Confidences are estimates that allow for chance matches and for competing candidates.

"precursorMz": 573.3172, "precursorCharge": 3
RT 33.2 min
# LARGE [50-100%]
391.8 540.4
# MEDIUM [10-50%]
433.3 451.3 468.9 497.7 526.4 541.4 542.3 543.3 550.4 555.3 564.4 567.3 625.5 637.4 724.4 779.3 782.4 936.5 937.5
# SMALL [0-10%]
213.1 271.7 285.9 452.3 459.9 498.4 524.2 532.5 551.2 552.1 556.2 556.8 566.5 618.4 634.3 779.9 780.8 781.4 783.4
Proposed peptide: [TMTpro]-QHPDPDSSVK[TMTpro] [0.99]
Molecular formula: C62[13C]14H122N16[15N]4O24 | Explained intensity: 67% | Backbone bonds with an ion: 7 of 9 | Observed mass: 1716.930 Da | Order not shown by the fragments: H2-P3, P5-D6
Identified fragments: {"391.8": "b4^2+", "433.3": "b1", "451.3": "y1", "452.3": "y1 M+1", "459.9": "y6-H2O^2+", "468.9": "y6^2+", "497.7": "b6^2+", "526.4": "y7^2+", "542.3": "a2", "550.4": "y2", "551.2": "y2 M+1", "567.3": "precursor-H2O^3+", "625.5": "b9-H2O^2+", "637.4": "y3", "724.4": "y4", "782.4": "b4", "783.4": "b4 M+1", "936.5": "y6", "937.5": "y6 M+1"}

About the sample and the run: Biological source: Homo sapiens. Recorded for this sample: strain: neuroblastoma cell line expressing inducible ALK-BirA*; material: cells; extract: streptavidin pull-down of biotinylated proteins. Digestion protease: trypsin. Setup: Orbitrap Fusion Lumos, CID. Fragment m/z values are accurate only to about 0.5.